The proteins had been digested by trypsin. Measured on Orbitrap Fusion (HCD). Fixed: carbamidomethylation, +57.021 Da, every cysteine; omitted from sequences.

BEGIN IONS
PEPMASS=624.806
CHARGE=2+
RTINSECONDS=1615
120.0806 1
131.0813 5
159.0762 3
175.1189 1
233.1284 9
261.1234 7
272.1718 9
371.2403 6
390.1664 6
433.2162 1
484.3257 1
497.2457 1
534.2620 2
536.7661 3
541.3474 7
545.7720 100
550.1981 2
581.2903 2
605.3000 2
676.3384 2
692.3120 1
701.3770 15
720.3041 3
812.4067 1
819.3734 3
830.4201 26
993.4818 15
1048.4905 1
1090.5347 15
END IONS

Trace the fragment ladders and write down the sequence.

In neutral form, the 2+ precursor at m/z 624.806 has a mass of 1247.597 Da.

y ladder, read from the C-terminal end, beginning with water plus a proton (19.018):
y1 175.1189: +156.1011 = R
y2 272.1718: +97.0529 = P
y3 371.2403: +99.0685 = V
y4 484.3257: +113.0854 = L/I
y5 541.3474: +57.0217 = G
y6 701.3770: +160.0296 = C(+57.02)
y7 830.4201: +129.0431 = E
y8 993.4818: +163.0617 = Y
y9 1090.5347: +97.0529 = P
Final y -> MH+: 158.07 = a gap that fits A + S, or G + T (order open)

What the steps support is <158.07>PYECGLVPR; they leave the rest open. Mass does not tell L from I, so L stands for either.

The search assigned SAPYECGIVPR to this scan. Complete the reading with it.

158.07 Da is SA, whose residues add up to 158.069.
Total: 1247.597 Da calculated, 1247.597 Da from the precursor.

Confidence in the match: 99%
Peak identities: 131.0813 a2 | 159.0762 b2 | 175.1189 y1 | 233.1284 internal-PY-CO | 261.1234 internal-PY | 272.1718 y2 | 371.2403 y3 | 390.1664 internal-PYE | 484.3257 y4 | 497.2457 y8++ | 536.7661 y9-H2O++ | 541.3474 y5 | 545.7720 y9++ | 550.1981 internal-PYEC | 581.2903 y10++ | 701.3770 y6 | 720.3041 internal-PYECGI | 812.4067 y7-H2O | 830.4201 y7 | 993.4818 y8 | 1090.5347 y9